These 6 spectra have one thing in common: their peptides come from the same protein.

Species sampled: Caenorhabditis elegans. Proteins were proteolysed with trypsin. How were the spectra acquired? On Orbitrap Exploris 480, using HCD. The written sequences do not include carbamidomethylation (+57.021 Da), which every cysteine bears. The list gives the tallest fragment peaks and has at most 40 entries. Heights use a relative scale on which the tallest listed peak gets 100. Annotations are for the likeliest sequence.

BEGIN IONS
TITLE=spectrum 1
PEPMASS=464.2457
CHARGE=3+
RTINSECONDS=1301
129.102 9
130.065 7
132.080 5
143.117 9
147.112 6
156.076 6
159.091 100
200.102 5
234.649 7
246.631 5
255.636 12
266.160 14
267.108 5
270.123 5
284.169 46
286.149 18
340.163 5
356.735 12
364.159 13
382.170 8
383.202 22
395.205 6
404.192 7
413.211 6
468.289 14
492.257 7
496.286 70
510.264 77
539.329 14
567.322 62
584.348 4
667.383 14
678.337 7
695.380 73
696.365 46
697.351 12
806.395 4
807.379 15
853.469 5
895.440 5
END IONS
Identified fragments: 147.11: y1, 284.17: y2, 413.21: y3, 510.26: y4, 255.64: y4++, 895.44: y7, 286.15: b2, 383.20: b3, 496.29: b4, 567.32: b5, 695.38: b6, 129.10: y1-H2O, 266.16: y2-H2O, 395.21: y3-H2O, 492.26: y4-H2O, 246.63: y4-H2O++, 678.34: y5-H2O, 340.16: y5-NH3++, 806.40: y6-H2O, 807.38: y6-NH3, 404.19: y6-NH3++, 468.29: a4, 539.33: a5, 667.38: a6, 200.10: internal AQ, 267.11: internal EH, 364.16: internal PEH, 159.09: immonium W
Match: REPLAQWPEHK, 99%

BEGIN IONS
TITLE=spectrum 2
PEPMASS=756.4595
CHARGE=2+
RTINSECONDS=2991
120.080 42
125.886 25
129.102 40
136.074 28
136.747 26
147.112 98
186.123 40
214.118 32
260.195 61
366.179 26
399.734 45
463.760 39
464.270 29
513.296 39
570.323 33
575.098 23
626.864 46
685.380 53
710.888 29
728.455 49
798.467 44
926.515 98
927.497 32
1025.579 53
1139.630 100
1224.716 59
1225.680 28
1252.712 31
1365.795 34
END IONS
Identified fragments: 147.11: y1, 260.20: y2, 685.38: b6, 798.47: b7, 399.73: b7++, 926.52: b8, 463.76: b8++, 1025.58: b9, 513.30: b9++, 1139.63: b10, 570.32: b10++, 1252.71: b11, 626.86: b11++, 1365.80: b12, 129.10: y1-H2O, 1224.72: a11, 186.12: internal VN-CO, 214.12: internal VN
Match: RAVINMLQVNILK, 99%

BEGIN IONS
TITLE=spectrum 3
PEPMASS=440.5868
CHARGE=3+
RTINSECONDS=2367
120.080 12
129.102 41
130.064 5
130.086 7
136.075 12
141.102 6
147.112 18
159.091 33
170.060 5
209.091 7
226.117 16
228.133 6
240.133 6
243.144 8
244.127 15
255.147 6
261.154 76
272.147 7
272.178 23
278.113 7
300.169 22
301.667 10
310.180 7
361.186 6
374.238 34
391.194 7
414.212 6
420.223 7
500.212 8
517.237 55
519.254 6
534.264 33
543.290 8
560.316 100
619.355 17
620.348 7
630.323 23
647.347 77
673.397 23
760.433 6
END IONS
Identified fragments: 147.11: y1, 261.15: y2, 374.24: y3, 560.32: y4, 673.40: y5, 420.22: b3, 534.26: b4, 647.35: b5, 760.43: b6, 129.10: y1-H2O, 130.09: y1-NH3, 243.14: y2-H2O, 244.13: y2-NH3, 543.29: y4-NH3, 272.15: y4-NH3++, 240.13: b2-NH3, 120.08: b2-H2O++, 517.24: b4-NH3, 630.32: b5-NH3, 619.36: a5, 228.13: internal NI, 278.11: internal YN, 300.17: internal IW, 391.19: internal YNI, 414.21: internal WLN, 519.25: internal QYNI, 136.08: immonium Y, 159.09: immonium W
Match: KQYNIIWLNK, 99%

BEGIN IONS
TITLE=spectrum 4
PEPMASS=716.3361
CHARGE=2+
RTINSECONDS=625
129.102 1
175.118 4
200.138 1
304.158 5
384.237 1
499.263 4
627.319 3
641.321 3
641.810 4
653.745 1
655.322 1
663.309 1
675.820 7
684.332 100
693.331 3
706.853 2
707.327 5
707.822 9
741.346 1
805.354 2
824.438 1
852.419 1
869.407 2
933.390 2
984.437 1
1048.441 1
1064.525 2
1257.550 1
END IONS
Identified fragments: 175.12: y1, 304.16: y2, 805.35: y6, 1048.44: y8, 384.24: b3, 499.26: b4, 627.32: b5, 852.42: b7, 1257.55: b10, 741.35: y6-CH4SO, 869.41: y7-CH4SO, 984.44: y8-CH4SO, 200.14: a2, 824.44: a7, 684.33: p-CH4SO++, 707.33: p-H2O++, 707.82: p-NH3++
Match: NLRDQPQM(+15.99)EER, 99%

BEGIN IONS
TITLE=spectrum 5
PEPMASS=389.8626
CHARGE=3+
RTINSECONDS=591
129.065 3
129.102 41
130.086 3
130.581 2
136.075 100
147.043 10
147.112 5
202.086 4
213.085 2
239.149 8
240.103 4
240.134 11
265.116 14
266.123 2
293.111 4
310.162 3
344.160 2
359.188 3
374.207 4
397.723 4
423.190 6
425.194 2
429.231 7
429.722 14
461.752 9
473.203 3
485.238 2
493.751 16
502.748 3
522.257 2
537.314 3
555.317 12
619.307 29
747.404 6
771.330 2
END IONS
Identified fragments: 147.11: y1, 423.19: y3, 522.26: y4, 619.31: y5, 310.16: y5++, 747.40: y6, 374.21: y6++, 502.75: y8++, 293.11: b2, 129.10: y1-H2O, 130.09: y1-NH3, 359.19: y3-CH4SO, 429.23: y7-H2O++, 429.72: y7-NH3++, 493.75: y8-H2O++, 265.12: a2, 344.16: internal PVM(+15.99), 473.20: internal PVM(+15.99)E, 136.08: immonium Y
Match: YEQKPVM(+15.99)EK, 99%

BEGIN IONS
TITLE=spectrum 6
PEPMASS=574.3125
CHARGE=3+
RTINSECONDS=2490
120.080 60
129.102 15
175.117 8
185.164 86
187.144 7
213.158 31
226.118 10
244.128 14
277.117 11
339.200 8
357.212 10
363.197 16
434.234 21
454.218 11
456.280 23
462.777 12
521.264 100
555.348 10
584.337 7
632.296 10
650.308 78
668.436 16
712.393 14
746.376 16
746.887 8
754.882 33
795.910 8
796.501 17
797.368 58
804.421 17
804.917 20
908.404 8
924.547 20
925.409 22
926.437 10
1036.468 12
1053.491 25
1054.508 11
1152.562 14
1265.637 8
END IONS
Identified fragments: 175.12: y1, 363.20: y3, 434.23: y4, 521.26: y5, 650.31: y6, 797.37: y7, 1053.49: y9, 1152.56: y10, 1265.64: y11, 754.88: y13++, 804.42: y14++, 213.16: b2, 456.28: b4, 668.44: b6, 924.55: b8, 462.78: b8++, 632.30: y6-H2O, 908.40: y8-NH3, 454.22: y8-H2O++, 1036.47: y9-NH3, 746.38: y13-NH3++, 795.91: y14-NH3++, 185.16: a2, 244.13: internal DK, 277.12: internal FE, 357.21: internal DKL, 120.08: immonium F, 804.92: y14++ M+1
Match: IVDKLVQQFESASTR, 99%

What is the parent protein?
Vitellogenin-6 (vit-6, P18948).